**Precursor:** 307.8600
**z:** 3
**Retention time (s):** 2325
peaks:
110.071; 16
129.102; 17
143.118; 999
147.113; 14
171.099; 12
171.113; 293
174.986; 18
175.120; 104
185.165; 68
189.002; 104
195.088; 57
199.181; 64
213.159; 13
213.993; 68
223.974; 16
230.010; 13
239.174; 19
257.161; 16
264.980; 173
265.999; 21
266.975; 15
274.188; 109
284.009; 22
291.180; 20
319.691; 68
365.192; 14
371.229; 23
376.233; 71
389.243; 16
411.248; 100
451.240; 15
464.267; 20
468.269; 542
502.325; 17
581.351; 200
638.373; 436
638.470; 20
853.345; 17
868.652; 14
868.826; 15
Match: AVLGLGHVR, probability 0.99
Calculated mass: 920.5556 Da
Error: +2.8 ppm
Bond coverage: 7 of 8
Protein's organism: Homo sapiens
Residues the ladder does not order: A1-V2
Labelled peaks: a2 at 143.118, y4 at 468.269, y6 at 638.373, b2 at 171.113, y5 at 581.351, y2 at 274.188, y1 at 175.120, y3 at 411.248, y7(2+) at 376.233, internal-VL-CO at 185.165, y6(2+) at 319.691, internal-GH at 195.088, y5(2+) at 291.180, y2-NH3 at 257.161, Imm-H at 110.071, y4-NH3 at 451.240, internal-GLGH at 365.192, internal-VL at 213.159

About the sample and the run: The biological source of the sample is Homo sapiens. The experiment used HCD for fragmentation.